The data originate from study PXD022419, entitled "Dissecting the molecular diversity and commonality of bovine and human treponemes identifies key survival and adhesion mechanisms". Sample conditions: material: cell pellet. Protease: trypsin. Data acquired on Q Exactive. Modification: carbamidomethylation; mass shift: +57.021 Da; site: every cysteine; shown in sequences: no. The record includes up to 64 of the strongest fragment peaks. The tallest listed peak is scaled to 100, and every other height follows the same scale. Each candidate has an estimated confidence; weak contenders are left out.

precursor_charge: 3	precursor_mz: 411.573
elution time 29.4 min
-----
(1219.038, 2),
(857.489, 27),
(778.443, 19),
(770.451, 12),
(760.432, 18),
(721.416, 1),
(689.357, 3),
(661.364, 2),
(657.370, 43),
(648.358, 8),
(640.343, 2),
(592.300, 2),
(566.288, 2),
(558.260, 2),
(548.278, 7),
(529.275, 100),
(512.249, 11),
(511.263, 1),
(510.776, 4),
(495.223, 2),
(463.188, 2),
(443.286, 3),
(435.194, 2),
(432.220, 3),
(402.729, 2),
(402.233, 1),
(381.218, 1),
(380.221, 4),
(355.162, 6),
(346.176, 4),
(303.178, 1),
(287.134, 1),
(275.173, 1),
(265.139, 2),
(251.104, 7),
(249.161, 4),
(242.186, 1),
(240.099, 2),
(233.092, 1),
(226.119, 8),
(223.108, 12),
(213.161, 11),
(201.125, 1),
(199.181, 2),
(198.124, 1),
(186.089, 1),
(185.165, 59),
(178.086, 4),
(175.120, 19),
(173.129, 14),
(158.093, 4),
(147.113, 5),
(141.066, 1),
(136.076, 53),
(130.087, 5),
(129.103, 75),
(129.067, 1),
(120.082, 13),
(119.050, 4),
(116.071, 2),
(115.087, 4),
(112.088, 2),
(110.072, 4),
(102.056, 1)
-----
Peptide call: VIYSIKPQER (99%)
PTMs: none | Calculated mass: 1231.6925 Da | Backbone bonds with an ion: 7 of 9 | Protein: ATP-dependent zinc metalloprotease FtsH (ftsH, A0A0B7GPU4) | Position in protein: 137-146
Ions assigned: 102.056 = imm. E; 112.088 = imm. R-NH3; 136.076 = imm. Y; 158.093 = y1-NH3; 173.129 = int(SI-CO); 175.120 = y1; 185.165 = a2; 198.124 = int(PQ-CO); 201.125 = int(SI); 213.161 = b2; 223.108 = int(YS-CO); 226.119 = int(PQ); 233.092 = int(YS-H2O); 242.186 = int(IK); 251.104 = int(YS); 265.139 = y4^2+; 287.134 = y2-NH3; 355.162 = int(PQE); 432.220 = y3; 510.776 = y8^2+; 511.263 = y4-H2O; 512.249 = y4-NH3; 529.275 = y4; 640.343 = y5-NH3; 657.370 = y5; 770.451 = y6; 857.489 = y7